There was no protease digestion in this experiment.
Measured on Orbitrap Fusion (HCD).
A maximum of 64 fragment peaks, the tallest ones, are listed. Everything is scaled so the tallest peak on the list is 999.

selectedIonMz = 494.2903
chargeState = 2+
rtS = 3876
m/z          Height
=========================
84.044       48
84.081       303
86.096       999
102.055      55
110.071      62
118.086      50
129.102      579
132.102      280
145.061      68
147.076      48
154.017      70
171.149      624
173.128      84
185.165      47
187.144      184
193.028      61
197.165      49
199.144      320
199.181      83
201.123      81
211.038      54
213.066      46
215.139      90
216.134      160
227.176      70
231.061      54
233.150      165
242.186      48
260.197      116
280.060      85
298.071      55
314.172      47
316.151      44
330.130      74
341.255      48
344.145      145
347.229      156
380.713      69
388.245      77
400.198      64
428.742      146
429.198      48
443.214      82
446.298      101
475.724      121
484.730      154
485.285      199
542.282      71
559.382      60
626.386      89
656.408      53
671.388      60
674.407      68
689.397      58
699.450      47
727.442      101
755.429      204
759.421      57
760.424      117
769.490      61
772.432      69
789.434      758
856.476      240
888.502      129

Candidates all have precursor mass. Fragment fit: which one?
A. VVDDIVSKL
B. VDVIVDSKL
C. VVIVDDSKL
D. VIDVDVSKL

Candidate A.

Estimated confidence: confident
Ion assignments:
| m/z | ion |
|---|---|
| 132.102 | y1 |
| 260.197 | y2 |
| 347.229 | y3 |
| 446.298 | y4 |
| 559.382 | y5 |
| 674.407 | y6 |
| 789.434 | y7 |
| 888.502 | y8 |
| 199.144 | b2 |
| 314.172 | b3 |
| 429.198 | b4 |
| 542.282 | b5 |
| 856.476 | b8 |
| 428.742 | b8++ |
| 242.186 | y2-H2O |
| 215.139 | y4-NH3++ |
| 171.149 | a2 |
| 485.285 | precursor-H2O++ |
| 216.134 | internal SK |
| 231.061 | internal DD |
| 330.130 | internal VDD |
| 344.145 | internal DDI |
| 443.214 | internal VDDI |
| 84.081 | immonium K-NH3 |
| 86.096 | immonium L/I |